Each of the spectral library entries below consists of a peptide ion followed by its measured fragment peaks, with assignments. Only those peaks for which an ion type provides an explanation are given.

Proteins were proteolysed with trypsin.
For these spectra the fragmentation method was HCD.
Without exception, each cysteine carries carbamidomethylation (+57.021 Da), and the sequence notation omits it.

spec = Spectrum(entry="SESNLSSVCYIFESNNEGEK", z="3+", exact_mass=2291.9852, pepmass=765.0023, ms2={189.09: (19, "a2"), 202.08: (12, "int. SN"), 217.08: (21, "b2"), 244.09: (5, "int. NE"), 249.12: (11, "int. FE-CO"), 260.10: (4, "int. VC"), 277.12: (11, "int. FE"), 296.11: (11, "int. CY-CO"), 304.11: (5, "b3"), 315.17: (5, "y3-H2O"), 324.10: (6, "int. CY"), 333.18: (24, "y3"), 400.14: (7, "b4-H2O"), 418.16: (6, "b4"), 437.19: (4, "int. CYI"), 444.21: (6, "y4-H2O"), 453.69: (4, "y8++"), 462.22: (10, "y4"), 513.23: (7, "b5-H2O"), 514.21: (8, "b5-NH3"), 527.22: (21, "y9++"), 531.24: (24, "b5"), 559.23: (4, "y5-NH3"), 576.26: (11, "y5"), 583.77: (5, "y10++"), 600.26: (4, "b6-H2O"), 618.27: (5, "b6"), 687.29: (5, "b7-H2O"), 690.30: (20, "y6"), 745.32: (5, "y12++"), 745.82: (6, "y12++ 13C"), 777.34: (51, "y7"), 786.36: (12, "b8-H2O"), 804.37: (6, "b8"), 881.88: (5, "y15++"), 889.36: (6, "y8-NH3"), 906.38: (38, "y8"), 946.39: (6, "b9-H2O"), 964.41: (8, "b9"), 1035.43: (5, "y9-H2O"), 1053.45: (100, "y9"), 1109.46: (9, "b10-H2O"), 1127.46: (18, "b10"), 1166.53: (18, "y10"), 1222.54: (6, "b11-H2O"), 1240.55: (14, "b11"), 1329.60: (4, "y11"), 1330.60: (5, "y11 13C"), 1489.62: (5, "y12")})
Certainty: 99%

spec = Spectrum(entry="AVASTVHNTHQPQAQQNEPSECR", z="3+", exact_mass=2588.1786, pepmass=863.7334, ms2={171.11: (67, "b2"), 175.12: (17, "y1"), 242.15: (20, "b3"), 297.15: (14, "int. PQA"), 335.15: (50, "y2"), 353.16: (14, "int. HNT"), 425.21: (13, "int. STVH"), 573.78: (22, "b11++"), 648.28: (100, "y5"), 666.35: (13, "b7"), 686.34: (15, "b13++"), 721.86: (13, "b14++"), 722.31: (37, "y12++"), 777.32: (17, "y6"), 858.06: (38, "precursor-NH3+++"), 891.36: (35, "y7"), 971.45: (17, "b18++"), 1018.50: (18, "b10"), 1030.95: (24, "y17++"), 1146.56: (41, "b11"), 1147.47: (24, "y9"), 1201.52: (13, "y21-NH3++"), 1210.05: (22, "y21++"), 1218.51: (35, "y10"), 1443.62: (66, "y12")})
Certainty: 99%

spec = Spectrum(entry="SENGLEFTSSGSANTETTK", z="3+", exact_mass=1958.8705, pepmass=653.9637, ms2={189.09: (100, "a2"), 217.08: (64, "b2"), 248.16: (11, "y2"), 349.21: (18, "y3"), 460.24: (15, "y4-H2O"), 478.25: (10, "y4"), 484.20: (9, "b5-NH3"), 498.23: (8, "y10++"), 541.75: (13, "y11++"), 579.30: (17, "y5"), 647.96: (8, "precursor-H2O+++"), 648.29: (31, "precursor-NH3+++"), 676.32: (9, "y6-NH3"), 693.34: (45, "y6"), 764.38: (31, "y7"), 851.41: (27, "y8"), 863.89: (13, "y17-NH3++"), 908.43: (51, "y9"), 995.46: (26, "y10"), 1082.49: (22, "y11"), 1183.54: (8, "y12")})
Certainty: 99%